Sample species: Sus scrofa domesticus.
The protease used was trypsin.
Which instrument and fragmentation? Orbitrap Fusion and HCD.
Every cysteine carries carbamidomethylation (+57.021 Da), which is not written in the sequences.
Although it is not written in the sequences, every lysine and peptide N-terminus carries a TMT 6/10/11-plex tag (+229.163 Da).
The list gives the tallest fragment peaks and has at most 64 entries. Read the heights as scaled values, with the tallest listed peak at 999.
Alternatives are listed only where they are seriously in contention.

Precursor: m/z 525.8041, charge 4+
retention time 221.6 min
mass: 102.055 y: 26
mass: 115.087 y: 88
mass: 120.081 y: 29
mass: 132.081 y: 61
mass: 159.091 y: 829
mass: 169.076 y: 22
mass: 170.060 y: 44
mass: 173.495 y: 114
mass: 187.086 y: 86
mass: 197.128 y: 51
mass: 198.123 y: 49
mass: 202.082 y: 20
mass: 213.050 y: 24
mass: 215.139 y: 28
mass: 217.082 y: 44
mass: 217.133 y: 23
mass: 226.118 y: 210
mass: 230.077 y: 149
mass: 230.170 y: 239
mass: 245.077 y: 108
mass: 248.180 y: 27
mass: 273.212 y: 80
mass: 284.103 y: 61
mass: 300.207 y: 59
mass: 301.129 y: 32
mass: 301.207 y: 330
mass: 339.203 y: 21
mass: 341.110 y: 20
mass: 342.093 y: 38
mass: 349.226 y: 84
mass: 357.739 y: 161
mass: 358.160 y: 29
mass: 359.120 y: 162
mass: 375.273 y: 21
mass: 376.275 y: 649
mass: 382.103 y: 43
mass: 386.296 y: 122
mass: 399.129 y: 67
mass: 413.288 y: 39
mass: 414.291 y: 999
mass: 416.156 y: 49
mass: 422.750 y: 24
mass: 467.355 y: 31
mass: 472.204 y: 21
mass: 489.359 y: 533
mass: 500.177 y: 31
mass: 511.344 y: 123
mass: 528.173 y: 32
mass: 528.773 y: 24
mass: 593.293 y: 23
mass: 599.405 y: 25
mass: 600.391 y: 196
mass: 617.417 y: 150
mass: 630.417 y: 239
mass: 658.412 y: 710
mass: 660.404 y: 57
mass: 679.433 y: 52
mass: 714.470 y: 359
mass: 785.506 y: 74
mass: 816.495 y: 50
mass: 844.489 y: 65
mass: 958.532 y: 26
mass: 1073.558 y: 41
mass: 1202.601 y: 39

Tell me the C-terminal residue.
Lysine (K)

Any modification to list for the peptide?
No, nothing to report.

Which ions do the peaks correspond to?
[(102.055, "immonium E"), (120.081, "immonium F"), (159.091, "immonium W"), (198.123, "internal PQ-28"), (202.082, "internal ND-28"), (217.082, "internal DE-28"), (226.118, "internal PQ"), (230.077, "internal ND"), (230.170, "tag ion"), (245.077, "internal DE"), (273.212, "a1"), (301.129, "internal WN"), (301.207, "b1"), (339.203, "internal PQI"), (341.110, "internal NDE-18"), (349.226, "y4-17^2"), (357.739, "y4^2"), (358.160, "internal DEI"), (359.120, "internal NDE"), (376.275, "y1"), (386.296, "a2"), (414.291, "b2"), (416.156, "internal WND"), (472.204, "internal NDEI"), (489.359, "y2"), (511.344, "b3"), (599.405, "y3-18"), (600.391, "y3-17"), (617.417, "y3"), (630.417, "a4"), (658.412, "b4"), (714.470, "y4"), (785.506, "y5"), (816.495, "a5"), (844.489, "b5"), (958.532, "b6"), (1073.558, "b7"), (1202.601, "b8")]

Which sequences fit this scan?
ALPFWNDEIAPQIK
Estimated probability: 0.99

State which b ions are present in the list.
b1, b2, b3, b4, b5, b6, b7 and b8.